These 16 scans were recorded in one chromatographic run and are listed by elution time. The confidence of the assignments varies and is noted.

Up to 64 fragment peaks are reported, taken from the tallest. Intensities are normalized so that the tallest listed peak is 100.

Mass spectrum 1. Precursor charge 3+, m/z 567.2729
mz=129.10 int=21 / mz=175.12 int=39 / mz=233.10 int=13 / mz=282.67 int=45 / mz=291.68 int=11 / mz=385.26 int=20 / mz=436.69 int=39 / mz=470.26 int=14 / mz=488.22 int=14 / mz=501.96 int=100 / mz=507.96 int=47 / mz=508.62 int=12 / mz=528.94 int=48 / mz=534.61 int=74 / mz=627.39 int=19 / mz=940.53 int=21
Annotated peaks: 175.12 [y1]; 385.26 [y3]; 488.22 [b8-H3PO4^2+]; 534.61 [precursor-H3PO4^3+]; 627.39 [y5]; 940.53 [y8]
ID: LRS(+79.97)RS(+79.97)PTDNKPIR (about even, 60%); or LRSRS(+79.97)PT(+79.97)DNKPIR (less likely, 25%)
Taxon: Caenorhabditis elegans

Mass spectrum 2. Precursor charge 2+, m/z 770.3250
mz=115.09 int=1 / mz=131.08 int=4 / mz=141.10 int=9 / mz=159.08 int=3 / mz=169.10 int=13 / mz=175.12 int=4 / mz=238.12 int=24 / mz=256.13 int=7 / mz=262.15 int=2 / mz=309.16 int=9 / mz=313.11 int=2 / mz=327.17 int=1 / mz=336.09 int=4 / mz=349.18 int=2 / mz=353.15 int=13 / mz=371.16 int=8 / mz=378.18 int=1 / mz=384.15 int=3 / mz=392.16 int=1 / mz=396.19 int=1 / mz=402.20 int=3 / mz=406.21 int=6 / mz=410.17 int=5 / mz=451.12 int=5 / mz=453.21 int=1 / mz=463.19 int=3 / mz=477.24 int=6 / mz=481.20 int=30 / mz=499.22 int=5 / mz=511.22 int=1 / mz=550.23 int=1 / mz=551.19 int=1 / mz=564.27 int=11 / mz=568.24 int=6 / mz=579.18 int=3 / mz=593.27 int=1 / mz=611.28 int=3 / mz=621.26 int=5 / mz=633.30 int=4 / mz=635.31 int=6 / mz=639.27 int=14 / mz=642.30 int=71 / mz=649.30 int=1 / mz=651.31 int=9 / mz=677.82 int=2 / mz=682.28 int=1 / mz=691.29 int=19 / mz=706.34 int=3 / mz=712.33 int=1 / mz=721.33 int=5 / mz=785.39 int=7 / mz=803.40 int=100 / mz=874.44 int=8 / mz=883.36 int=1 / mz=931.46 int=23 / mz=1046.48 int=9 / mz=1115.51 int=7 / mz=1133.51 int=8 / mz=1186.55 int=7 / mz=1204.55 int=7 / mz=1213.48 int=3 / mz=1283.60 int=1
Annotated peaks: 131.08 [a2]; 141.10 [int. AP-CO]; 159.08 [b2]; 169.10 [int. AP]; 175.12 [y1]; 238.12 [b3-H2O]; 256.13 [b3]; 262.15 [y2]; 309.16 [b4-H2O]; 327.17 [b4]; 336.09 [int. PAS(+79.97)]; 349.18 [y3]; 396.19 [b5-H3PO4]; 402.20 [y9^2+]; 406.21 [y4]; 451.12 [int. PAS(+79.97)D]; 477.24 [y5]; 511.22 [b6-H3PO4]; 564.27 [y6]; 568.24 [b7-H3PO4]; 579.18 [int. PAS(+79.97)DGA]; 635.31 [y7]; 639.27 [b8-H3PO4]; 642.30 [y15-H3PO4^2+]; 677.82 [y16-H3PO4^2+]; 682.28 [y15-H2O^2+]; 691.29 [y15^2+]; 706.34 [y8]; 721.33 [precursor-H3PO4^2+]; 785.39 [y9-H2O]; 803.40 [y9]; 874.44 [y10]; 931.46 [y11]; 1046.48 [y12]; 1115.51 [y13-H3PO4]; 1186.55 [y14-H3PO4]; 1213.48 [y13]; 1283.60 [y15-H3PO4]
ID: SAPAS(+79.97)DGAPAASAGSSR (almost certain, 99%)
Calculated mass: 1538.6362 Da | Precursor mass error: -0.5 ppm | Backbone bonds with an ion: 15 of 16 | Taxon: Caenorhabditis elegans

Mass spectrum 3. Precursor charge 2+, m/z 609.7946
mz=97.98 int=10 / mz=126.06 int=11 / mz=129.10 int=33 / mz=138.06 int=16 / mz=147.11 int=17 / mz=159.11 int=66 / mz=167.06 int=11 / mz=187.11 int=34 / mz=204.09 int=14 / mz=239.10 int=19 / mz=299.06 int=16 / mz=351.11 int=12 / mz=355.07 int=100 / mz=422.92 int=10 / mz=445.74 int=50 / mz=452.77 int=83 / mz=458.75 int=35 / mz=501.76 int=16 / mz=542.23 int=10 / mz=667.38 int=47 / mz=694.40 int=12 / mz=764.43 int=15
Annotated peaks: 129.10 [y1-H2O]; 147.11 [y1]; 159.11 [a2]; 187.11 [b2]; 667.38 [y6]; 764.43 [y7]
ID: SVTS(+79.97)PPPPTQK (more likely than not, 65%); or SVT(+79.97)SPPPPTQK (less likely, 20%)
Taxon: Caenorhabditis elegans

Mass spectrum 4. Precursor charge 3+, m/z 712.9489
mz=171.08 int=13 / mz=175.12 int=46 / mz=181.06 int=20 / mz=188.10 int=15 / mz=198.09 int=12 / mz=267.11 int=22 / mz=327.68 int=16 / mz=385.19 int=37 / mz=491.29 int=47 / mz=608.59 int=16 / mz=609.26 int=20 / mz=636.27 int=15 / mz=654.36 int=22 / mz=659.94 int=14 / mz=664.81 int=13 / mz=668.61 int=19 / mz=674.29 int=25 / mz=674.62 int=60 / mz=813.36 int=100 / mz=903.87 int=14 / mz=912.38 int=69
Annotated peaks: 175.12 [y1]; 188.10 [a2]; 198.09 [b2-H2O]; 327.68 [y5^2+]; 385.19 [y6^2+]; 491.29 [y4]; 654.36 [y5]; 813.36 [y13^2+]; 912.38 [y15-H3PO4^2+]
ID: NTS(+79.97)EPREDDEDDYSTKR (more likely than not, 70%); or NT(+79.97)SEPREDDEDDYSTKR (less likely, 20%)
Taxon: Caenorhabditis elegans

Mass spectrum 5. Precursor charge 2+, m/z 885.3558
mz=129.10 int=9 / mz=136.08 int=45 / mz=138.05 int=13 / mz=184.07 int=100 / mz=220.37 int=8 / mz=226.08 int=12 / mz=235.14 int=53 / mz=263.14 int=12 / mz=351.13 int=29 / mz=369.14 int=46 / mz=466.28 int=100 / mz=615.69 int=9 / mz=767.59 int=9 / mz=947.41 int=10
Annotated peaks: 136.08 [immonium Y]; 235.14 [a2]; 263.14 [b2]; 466.28 [y4]; 947.41 [y8]
ID: YVDDNESGQDT(+79.97)PPPR (about even, 40%); or YVDDNES(+79.97)GQDTPPPR (less likely, 20%)

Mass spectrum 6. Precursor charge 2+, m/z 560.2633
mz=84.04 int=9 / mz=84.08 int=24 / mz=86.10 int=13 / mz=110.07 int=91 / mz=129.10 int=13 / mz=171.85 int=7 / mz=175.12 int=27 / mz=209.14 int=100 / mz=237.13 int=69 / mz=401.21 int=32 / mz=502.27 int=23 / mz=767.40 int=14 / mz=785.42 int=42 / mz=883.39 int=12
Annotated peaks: 84.04 [immonium E-H2O]; 86.10 [immonium L/I]; 110.07 [immonium H]; 175.12 [y1]; 209.14 [a2]; 237.13 [b2]; 401.21 [y3]; 785.42 [y7-H3PO4]; 883.39 [y7]
ID: HVTIST(+79.97)PER (about even, 40%); or HVTIS(+79.97)TPER (less likely, 25%); or HVT(+79.97)ISTPER (less likely, 20%)
Taxon: Caenorhabditis elegans

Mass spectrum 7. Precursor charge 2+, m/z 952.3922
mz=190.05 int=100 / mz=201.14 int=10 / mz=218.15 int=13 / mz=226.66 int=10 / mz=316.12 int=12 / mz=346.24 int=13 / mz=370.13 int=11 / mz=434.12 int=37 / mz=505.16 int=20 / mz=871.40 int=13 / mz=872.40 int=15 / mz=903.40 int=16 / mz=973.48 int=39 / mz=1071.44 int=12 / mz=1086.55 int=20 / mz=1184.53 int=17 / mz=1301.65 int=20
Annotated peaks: 190.05 [b1]; 218.15 [y2]; 316.12 [int. EDA]; 346.24 [y3]; 370.13 [b3-CH4SO]; 434.12 [b3]; 505.16 [b4]; 903.40 [precursor-H3PO4^2+]; 973.48 [y9-H3PO4]; 1071.44 [y9]; 1086.55 [y10-H3PO4]; 1184.53 [y10]; 1301.65 [y12-H3PO4]
ID: (+42.01)-M(+15.99)EDASQLSNS(+79.97)QNDKAK (more likely than not, 75%); or (+42.01)-M(+15.99)EDASQLS(+79.97)NSQNDKAK (less likely, 15%)
Taxon: Caenorhabditis elegans

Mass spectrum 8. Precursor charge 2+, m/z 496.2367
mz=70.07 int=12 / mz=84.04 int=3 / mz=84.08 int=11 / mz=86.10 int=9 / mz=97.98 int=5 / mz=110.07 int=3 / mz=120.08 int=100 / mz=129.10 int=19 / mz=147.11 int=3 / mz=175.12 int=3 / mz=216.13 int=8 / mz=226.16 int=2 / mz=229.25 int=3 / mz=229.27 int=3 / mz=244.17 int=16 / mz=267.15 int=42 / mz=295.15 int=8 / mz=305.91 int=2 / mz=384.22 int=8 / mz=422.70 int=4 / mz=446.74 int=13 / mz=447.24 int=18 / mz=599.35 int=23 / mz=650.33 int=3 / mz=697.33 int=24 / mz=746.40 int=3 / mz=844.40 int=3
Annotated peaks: 70.07 [immonium P]; 84.08 [immonium K-NH3]; 120.08 [immonium F]; 129.10 [y1-H2O]; 147.11 [y1]; 216.13 [int. SK]; 226.16 [y2-H2O]; 244.17 [y2]; 267.15 [a2]; 295.15 [b2]; 384.22 [y4-H3PO4]; 422.70 [y7^2+]; 447.24 [precursor-H3PO4^2+]; 599.35 [y6-H3PO4]; 650.33 [b6-H3PO4]; 697.33 [y6]; 844.40 [y7]
ID: FFSKAS(+79.97)PK (highly likely, 95%)
Calculated mass: 990.4576 Da | Precursor mass error: +1.3 ppm | Backbone bonds with an ion: 4 of 7 | Taxon: Caenorhabditis elegans

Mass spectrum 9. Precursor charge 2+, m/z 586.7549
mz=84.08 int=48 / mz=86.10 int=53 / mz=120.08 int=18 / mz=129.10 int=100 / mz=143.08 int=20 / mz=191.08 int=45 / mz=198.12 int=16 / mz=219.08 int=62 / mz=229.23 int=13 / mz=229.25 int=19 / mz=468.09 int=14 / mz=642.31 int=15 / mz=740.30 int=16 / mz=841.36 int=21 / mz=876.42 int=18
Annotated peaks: 84.08 [immonium K-NH3]; 86.10 [immonium L/I]; 129.10 [y1-H2O]; 191.08 [a2]; 219.08 [b2]; 642.31 [y8-H3PO4]; 740.30 [y8]; 841.36 [y9]
ID: SMITGSGAGS(+79.97)PK (more likely than not, 70%); or SMITGS(+79.97)GAGSPK (less likely, 20%)
Taxon: Caenorhabditis elegans

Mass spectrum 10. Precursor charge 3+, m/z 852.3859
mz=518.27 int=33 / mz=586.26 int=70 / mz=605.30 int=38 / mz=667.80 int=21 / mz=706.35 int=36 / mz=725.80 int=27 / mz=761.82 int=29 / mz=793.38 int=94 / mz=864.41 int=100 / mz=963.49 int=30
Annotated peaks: 518.27 [y5]; 586.26 [b5]; 605.30 [y6]; 706.35 [y7]; 725.80 [b13^2+]; 793.38 [y8]; 864.41 [y9]; 963.49 [y10]
ID: RAENDPPTS(+79.97)TTEAAAVASTSGTQGR (less likely, 30%); or RAENDPPTSTT(+79.97)EAAAVASTSGTQGR (less likely, 20%); or RAENDPPT(+79.97)STTEAAAVASTSGTQGR (less likely, 20%); or RAENDPPTST(+79.97)TEAAAVASTSGTQGR (less likely, 20%)
Taxon: Caenorhabditis elegans

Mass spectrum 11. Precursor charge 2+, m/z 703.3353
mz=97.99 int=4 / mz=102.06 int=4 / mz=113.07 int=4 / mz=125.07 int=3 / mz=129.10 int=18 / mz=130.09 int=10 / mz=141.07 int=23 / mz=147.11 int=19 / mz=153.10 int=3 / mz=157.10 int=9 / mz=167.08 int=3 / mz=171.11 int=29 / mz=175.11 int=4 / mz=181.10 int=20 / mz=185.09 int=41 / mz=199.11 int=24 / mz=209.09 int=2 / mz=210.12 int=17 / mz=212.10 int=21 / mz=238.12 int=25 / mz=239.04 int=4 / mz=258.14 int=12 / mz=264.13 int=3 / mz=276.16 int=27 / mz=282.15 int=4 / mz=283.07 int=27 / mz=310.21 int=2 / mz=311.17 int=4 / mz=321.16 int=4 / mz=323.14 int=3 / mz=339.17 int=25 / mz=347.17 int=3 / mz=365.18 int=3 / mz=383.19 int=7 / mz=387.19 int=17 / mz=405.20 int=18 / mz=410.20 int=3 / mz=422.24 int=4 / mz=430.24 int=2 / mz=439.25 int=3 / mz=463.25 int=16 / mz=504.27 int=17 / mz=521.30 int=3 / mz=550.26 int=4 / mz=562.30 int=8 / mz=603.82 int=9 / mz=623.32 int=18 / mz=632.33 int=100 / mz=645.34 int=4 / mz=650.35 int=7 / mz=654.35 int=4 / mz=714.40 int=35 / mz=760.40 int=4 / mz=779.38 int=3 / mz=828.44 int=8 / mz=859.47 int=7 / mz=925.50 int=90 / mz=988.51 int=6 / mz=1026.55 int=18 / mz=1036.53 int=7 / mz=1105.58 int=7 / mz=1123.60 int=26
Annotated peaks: 102.06 [immonium E]; 129.10 [y1-H2O]; 130.09 [y1-NH3]; 147.11 [y1]; 171.11 [int. PT-CO]; 181.10 [int. PT-H2O]; 185.09 [b2-H3PO4]; 199.11 [int. PT]; 212.10 [int. PN]; 258.14 [y2-H2O]; 276.16 [y2]; 282.15 [b3-H3PO4]; 283.07 [b2]; 310.21 [int. PIV]; 383.19 [b4-H3PO4]; 387.19 [y3-H2O]; 405.20 [y3]; 410.20 [int. PTPN]; 422.24 [int. PNPI]; 439.25 [int. PIVE]; 463.25 [y8^2+]; 504.27 [y4]; 521.30 [int. PNPIV]; 562.30 [y10^2+]; 603.82 [y11-H3PO4^2+]; 650.35 [int. PNPIVE]; 654.35 [precursor-H3PO4^2+]; 714.40 [y6]; 828.44 [y7]; 925.50 [y8]; 1026.55 [y9]; 1105.58 [y10-H2O]; 1123.60 [y10]
ID: TT(+79.97)PTPNPIVEEK (almost certain, 98%)
Calculated mass: 1404.6538 Da | Precursor mass error: +1.6 ppm | Backbone bonds with an ion: 9 of 11 | Taxon: Caenorhabditis elegans

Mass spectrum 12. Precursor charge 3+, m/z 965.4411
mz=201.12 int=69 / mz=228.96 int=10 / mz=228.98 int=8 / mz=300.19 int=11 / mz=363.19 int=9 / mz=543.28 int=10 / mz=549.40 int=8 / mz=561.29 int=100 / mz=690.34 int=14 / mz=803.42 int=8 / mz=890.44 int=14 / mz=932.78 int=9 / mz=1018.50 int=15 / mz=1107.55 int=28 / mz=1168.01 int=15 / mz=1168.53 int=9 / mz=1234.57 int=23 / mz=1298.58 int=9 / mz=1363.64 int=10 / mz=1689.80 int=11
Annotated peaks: 201.12 [b2]; 300.19 [b3]; 363.19 [y3]; 543.28 [y5-H2O]; 561.29 [y5]; 690.34 [y6]; 803.42 [y7]; 890.44 [y8]; 932.78 [precursor-H3PO4^3+]; 1018.50 [y9]; 1107.55 [b10-H3PO4]; 1234.57 [y11]; 1363.64 [y12]; 1689.80 [y15]
ID: SIVSTEHRQS(+79.97)PTQESEQSLEPTSEK (more likely than not, 65%); or SIVS(+79.97)TEHRQSPTQESEQSLEPTSEK (less likely, 10%); or SIVST(+79.97)EHRQSPTQESEQSLEPTSEK (less likely, 10%)
Taxon: Caenorhabditis elegans

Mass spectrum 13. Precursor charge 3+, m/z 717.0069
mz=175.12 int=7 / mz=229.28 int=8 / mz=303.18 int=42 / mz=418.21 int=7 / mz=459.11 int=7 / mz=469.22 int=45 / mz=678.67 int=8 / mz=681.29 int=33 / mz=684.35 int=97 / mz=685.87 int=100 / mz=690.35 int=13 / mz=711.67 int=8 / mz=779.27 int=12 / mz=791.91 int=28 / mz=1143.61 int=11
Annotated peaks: 175.12 [y1]; 303.18 [y3]; 418.21 [y4]; 469.22 [b4-H3PO4]; 681.29 [b6-H3PO4]; 684.35 [precursor-H3PO4^3+]; 685.87 [y13^2+]; 779.27 [b6]; 791.91 [y15^2+]; 1143.61 [y11]
ID: RENS(+79.97)PDARPTVIISDDAGR (highly likely, 90%)
Calculated mass: 2147.9961 Da | Precursor mass error: +1.3 ppm | Backbone bonds with an ion: 6 of 18 | Taxon: Caenorhabditis elegans

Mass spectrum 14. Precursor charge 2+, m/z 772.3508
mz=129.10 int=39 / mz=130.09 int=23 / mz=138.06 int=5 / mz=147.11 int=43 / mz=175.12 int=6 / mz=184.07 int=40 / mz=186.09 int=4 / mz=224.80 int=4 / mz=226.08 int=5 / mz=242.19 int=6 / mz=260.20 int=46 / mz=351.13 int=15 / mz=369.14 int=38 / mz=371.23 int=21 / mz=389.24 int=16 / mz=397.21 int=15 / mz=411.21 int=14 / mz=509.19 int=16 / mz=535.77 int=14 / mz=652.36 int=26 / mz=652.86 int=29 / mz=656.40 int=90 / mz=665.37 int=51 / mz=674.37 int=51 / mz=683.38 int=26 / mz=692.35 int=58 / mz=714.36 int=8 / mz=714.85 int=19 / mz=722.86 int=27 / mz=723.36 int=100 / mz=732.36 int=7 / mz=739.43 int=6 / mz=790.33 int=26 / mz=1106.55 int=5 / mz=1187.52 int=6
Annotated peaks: 129.10 [y1-H2O]; 130.09 [y1-NH3]; 147.11 [y1]; 186.09 [b2]; 242.19 [y2-H2O]; 260.20 [y2]; 371.23 [y3-H2O]; 389.24 [y3]; 397.21 [int. PGLE]; 411.21 [b4-H3PO4]; 509.19 [b4]; 656.40 [y6]; 723.36 [precursor-H3PO4^2+]; 739.43 [y7-H3PO4]; 790.33 [b7-H3PO4]
ID: ANS(+79.97)RPTT(+79.97)PGLEIK (highly likely, 90%); or ANS(+79.97)RPT(+79.97)TPGLEIK (less likely, 10%)
Calculated mass: 1542.6844 Da | Precursor mass error: +1.7 ppm | Backbone bonds with an ion: 6 of 12 | Taxon: Caenorhabditis elegans

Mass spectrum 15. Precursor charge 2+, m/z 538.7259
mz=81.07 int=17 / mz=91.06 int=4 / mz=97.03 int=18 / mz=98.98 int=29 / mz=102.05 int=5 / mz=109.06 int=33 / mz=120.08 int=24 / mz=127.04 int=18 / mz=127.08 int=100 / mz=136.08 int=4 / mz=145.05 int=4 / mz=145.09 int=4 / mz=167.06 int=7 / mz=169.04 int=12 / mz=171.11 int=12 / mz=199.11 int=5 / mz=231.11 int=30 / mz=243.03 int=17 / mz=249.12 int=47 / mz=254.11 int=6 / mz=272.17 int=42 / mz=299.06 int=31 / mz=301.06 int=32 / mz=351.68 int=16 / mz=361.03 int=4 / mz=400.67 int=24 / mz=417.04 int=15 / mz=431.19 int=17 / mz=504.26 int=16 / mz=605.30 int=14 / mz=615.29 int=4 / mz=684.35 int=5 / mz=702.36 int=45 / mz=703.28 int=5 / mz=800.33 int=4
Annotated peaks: 102.05 [a1]; 120.08 [immonium F]; 136.08 [immonium Y]; 249.12 [a2]; 272.17 [y2]; 351.68 [y6-H3PO4^2+]; 400.67 [y6^2+]; 504.26 [y4-H3PO4]; 605.30 [y5-H3PO4]; 702.36 [y6-H3PO4]; 703.28 [y5]; 800.33 [y6]
ID: EFPTYS(+79.97)PR (highly likely, 95%)
Calculated mass: 1075.4376 Da | Precursor mass error: -0.3 ppm | Backbone bonds with an ion: 3 of 7 | Taxon: Caenorhabditis elegans

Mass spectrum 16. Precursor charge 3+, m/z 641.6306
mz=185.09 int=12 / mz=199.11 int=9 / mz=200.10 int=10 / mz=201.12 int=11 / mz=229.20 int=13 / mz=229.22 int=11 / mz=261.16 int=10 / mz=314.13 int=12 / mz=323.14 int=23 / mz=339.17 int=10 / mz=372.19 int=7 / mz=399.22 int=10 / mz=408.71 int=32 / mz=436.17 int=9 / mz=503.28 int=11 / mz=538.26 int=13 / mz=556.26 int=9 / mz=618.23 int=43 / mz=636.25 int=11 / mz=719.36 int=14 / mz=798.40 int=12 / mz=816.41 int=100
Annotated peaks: 185.09 [int. PS]; 199.11 [int. TP]; 200.10 [b2]; 201.12 [int. SL]; 261.16 [y2]; 314.13 [int. PTD]; 372.19 [y3-H2O]; 399.22 [int. SLPT]; 408.71 [y7^2+]; 503.28 [y4]; 538.26 [b6-H3PO4]; 618.23 [b6-H2O]; 636.25 [b6]; 719.36 [y6]; 798.40 [y7-H2O]; 816.41 [y7]
ID: AQS(+79.97)PATPSSSLPTDIENK (more likely than not, 75%); or AQSPAT(+79.97)PSSSLPTDIENK (less likely, 10%)
Taxon: Caenorhabditis elegans

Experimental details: Origin (species): Caenorhabditis elegans. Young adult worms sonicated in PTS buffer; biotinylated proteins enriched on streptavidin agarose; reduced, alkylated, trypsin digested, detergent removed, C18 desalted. Digestion: trypsin. MS/MS on Q Exactive HF, fragmentation by HCD.